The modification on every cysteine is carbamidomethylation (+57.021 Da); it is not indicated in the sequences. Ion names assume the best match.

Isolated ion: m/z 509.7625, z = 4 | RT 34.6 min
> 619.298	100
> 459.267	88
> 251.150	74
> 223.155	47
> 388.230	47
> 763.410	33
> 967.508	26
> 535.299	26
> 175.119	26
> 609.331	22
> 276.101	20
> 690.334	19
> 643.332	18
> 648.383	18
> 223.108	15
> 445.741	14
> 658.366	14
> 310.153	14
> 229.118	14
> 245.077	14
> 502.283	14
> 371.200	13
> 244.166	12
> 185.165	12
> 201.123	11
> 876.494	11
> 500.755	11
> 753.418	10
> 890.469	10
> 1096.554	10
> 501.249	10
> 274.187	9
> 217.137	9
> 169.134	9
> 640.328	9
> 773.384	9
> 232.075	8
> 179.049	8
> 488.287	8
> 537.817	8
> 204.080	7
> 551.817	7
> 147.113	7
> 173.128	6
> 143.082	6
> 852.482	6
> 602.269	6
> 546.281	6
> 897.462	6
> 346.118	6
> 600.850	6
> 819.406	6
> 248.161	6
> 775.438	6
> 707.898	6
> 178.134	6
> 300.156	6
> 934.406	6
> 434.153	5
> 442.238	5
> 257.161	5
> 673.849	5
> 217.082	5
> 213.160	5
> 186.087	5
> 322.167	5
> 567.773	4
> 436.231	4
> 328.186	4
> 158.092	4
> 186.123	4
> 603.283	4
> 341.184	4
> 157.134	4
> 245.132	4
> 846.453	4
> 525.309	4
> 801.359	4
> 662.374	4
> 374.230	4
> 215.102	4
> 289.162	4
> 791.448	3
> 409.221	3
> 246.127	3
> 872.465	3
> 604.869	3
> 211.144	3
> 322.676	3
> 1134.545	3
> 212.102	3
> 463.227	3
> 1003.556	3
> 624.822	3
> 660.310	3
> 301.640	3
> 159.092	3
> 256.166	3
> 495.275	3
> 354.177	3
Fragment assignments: 175.119 y1 +R | 274.187 y2 +V | 388.230 y3 +N | 459.267 y4 +A | 619.298 y5 +C | 310.153 y5 2+ | 690.334 y6 +A | 934.406 y8 +DE | 251.150 b2 +HL | 463.227 b4 +PD | 890.469 b8 | 445.741 b8 2+ | 1003.556 b9 +L | 502.283 b9 2+ | 551.817 b10 2+ +V | 609.331 b11 2+ +D | 673.849 b12 2+ +E | 158.092 y1-NH3 | 257.161 y2-NH3 | 371.200 y3-NH3 | 442.238 y4-NH3 | 602.269 y5-NH3 | 301.640 y5-NH3 2+ | 801.359 y7-H2O | 322.676 b6-H2O 2+ | 872.465 b8-H2O | 223.155 a2 | 185.165 internal LV-CO | 186.087 internal AN | 201.123 internal ID-CO | 204.080 internal AC-CO | 211.144 internal LP | 213.160 internal LV | 215.102 internal VD | 217.082 internal DE-CO | 229.118 internal ID | 232.075 internal AC | 245.077 internal DE | 300.156 internal AID | 328.186 internal DLV | 341.184 internal PDK | 346.118 internal CAN | 640.328 internal PDKAID
Potential peptides:
- HLPDKAIDLVDEACANVR: 0.99
Chemical formula: C86H142N26O29S | Calculated mass: 2035.0157 Da | Precursor error: +2.6 ppm | Share of listed intensity explained: 60% | Backbone bonds with an ion: 12 of 17 | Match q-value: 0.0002 | Observed mass: 2035.021 Da | Residues whose order the peaks leave open: H1-L2, P3-D4, K5-D8

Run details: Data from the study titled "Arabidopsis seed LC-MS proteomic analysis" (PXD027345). Source organism: Arabidopsis thaliana. Peptides were produced with trypsin as the protease. The instrument was Q Exactive HF, and the fragmentation method was HCD.